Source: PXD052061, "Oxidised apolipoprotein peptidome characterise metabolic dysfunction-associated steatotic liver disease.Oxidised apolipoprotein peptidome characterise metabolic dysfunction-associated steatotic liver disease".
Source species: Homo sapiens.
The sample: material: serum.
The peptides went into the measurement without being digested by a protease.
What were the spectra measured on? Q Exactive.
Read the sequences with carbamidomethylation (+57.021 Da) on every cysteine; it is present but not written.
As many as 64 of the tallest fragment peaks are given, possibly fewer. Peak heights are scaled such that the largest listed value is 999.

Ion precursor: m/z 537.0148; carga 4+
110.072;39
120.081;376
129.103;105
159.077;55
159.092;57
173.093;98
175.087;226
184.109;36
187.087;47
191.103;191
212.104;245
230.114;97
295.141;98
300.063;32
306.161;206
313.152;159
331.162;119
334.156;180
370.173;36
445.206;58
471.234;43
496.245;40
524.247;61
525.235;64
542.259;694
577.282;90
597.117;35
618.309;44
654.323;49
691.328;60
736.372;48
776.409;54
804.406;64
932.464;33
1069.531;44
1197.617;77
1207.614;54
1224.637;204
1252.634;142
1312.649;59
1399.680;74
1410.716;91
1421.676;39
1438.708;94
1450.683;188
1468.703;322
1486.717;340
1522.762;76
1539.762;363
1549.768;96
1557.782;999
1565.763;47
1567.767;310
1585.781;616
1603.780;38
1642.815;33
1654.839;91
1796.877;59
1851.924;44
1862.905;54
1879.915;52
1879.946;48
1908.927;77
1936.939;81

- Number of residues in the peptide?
  Residue count: 19.

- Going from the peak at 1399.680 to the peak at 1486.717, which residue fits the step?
  Difference 87.037, in line with serine (S) (residue mass 87.032).

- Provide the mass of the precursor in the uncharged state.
  M = (m/z − 1.00728) × 4 = 2144.030 Da.

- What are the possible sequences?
  FWKDNLQHKDSSVPNTGTA, very strong

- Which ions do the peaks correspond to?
  a13 1557.782 | y6-H2O 542.259 | b13 1585.781 | imm F 120.081 | b12 1486.717 | b12-H2O 1468.703 | b13-H2O 1567.767 | internal PN 212.104 | a2 306.161 | y2 191.103 | b2 334.156 | internal PNT 313.152 | y4-H2O 331.162 | y2-H2O 173.093 | internal PNT-H2O 295.141 | y3-H2O 230.114 | b4 577.282 | b17-H2O 1936.939 | b9 1197.617 | b11 1399.680 | b6 804.406 | b5 691.328 | b10 1312.649 | b15 1796.877 | y5-H2O 445.206 | imm W 159.092 | internal TG 159.077 | a6 776.409 | b16-H2O 1879.915 | b8 1069.531 | b12(3+) 496.245 | imm H 110.072 | internal PN-CO 184.109 | internal PNTG 370.173 | b7 932.464

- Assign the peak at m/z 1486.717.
  m/z 1486.717, ion b12, the first 12 residues (FWKDNLQHKDSS), charge 1+.

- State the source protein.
  Complement C5 (C5, P01031), residues 1227 to 1245.

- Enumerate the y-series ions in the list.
  y2.